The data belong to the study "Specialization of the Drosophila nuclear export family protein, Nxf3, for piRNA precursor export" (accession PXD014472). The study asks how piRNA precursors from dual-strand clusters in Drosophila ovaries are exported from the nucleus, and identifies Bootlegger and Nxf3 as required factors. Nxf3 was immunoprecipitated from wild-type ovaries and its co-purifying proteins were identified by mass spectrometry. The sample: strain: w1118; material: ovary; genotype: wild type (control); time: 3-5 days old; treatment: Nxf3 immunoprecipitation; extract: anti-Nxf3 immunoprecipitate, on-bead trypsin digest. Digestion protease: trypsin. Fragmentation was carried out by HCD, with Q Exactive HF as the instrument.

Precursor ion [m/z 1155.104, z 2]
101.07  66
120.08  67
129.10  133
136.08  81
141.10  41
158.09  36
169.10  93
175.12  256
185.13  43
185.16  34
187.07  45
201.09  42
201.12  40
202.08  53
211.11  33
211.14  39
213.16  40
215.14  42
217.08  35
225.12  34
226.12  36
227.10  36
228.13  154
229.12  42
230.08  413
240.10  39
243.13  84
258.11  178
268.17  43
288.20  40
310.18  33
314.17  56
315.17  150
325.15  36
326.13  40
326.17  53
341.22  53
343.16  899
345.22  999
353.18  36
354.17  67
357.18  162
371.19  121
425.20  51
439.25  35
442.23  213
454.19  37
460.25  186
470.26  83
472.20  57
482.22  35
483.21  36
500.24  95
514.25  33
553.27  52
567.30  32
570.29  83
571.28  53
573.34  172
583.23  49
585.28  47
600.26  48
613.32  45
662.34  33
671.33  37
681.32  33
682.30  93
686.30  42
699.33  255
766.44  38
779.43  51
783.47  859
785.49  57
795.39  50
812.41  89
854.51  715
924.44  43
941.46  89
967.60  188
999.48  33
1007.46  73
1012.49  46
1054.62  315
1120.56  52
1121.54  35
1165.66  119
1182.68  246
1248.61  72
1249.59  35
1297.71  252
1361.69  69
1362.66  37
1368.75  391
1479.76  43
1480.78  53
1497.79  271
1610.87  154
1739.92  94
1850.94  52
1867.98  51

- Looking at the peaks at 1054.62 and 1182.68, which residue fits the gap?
  Spacing 128.06 -> glutamine (Q), residue mass 128.06.

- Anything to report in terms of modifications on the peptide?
  None to report.

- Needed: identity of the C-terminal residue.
  R = arginine.

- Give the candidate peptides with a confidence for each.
  1. NDIVQELEADQSIAPIIDGIR, probability 0.99

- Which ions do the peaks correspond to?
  {"101.07": "imm Q", "141.10": "int(AP-CO)", "158.09": "y1-NH3", "169.10": "int(AP)", "175.12": "y1", "185.13": "int(IA)", "185.16": "int(IV-CO)", "187.07": "int(AD)", "201.09": "int(EA)", "201.12": "int(SI)", "202.08": "a2", "211.14": "int(PI)", "213.16": "int(IV)", "215.14": "int(EL-CO)", "225.12": "int(EL-H2O)", "228.13": "int(VQ)", "229.12": "int(DI)", "230.08": "b2", "240.10": "int(QE-H2O)", "243.13": "int(EL)", "258.11": "int(QE)", "288.20": "y2", "314.17": "int(LEA)", "315.17": "a3", "325.15": "b3-H2O", "326.13": "b3-NH3", "341.22": "int(IVQ)", "343.16": "b3", "345.22": "y3", "353.18": "int(QEL-H2O)", "357.18": "int(VQE)", "371.19": "int(QEL)", "425.20": "b4-NH3", "439.25": "int(PIID)", "442.23": "b4", "460.25": "y4", "470.26": "int(IVQE)", "500.24": "int(QELE)", "553.27": "b5-NH3", "570.29": "b5", "573.34": "y5", "671.33": "a6", "681.32": "b6-H2O", "682.30": "b6-NH3", "699.33": "b6", "766.44": "y7-NH3", "783.47": "y7", "795.39": "b7-NH3", "812.41": "b7", "854.51": "y8", "924.44": "b8-NH3", "941.46": "b8", "967.60": "y9", "1012.49": "b9", "1054.62": "y10", "1165.66": "y11-NH3", "1182.68": "y11", "1297.71": "y12", "1368.75": "y13", "1480.78": "y14-NH3", "1497.79": "y14", "1610.87": "y15", "1739.92": "y16", "1850.94": "y17-NH3", "1867.98": "y17"}

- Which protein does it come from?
  Apolipophorins (apolpp, Q9V496), residues 2479 to 2499.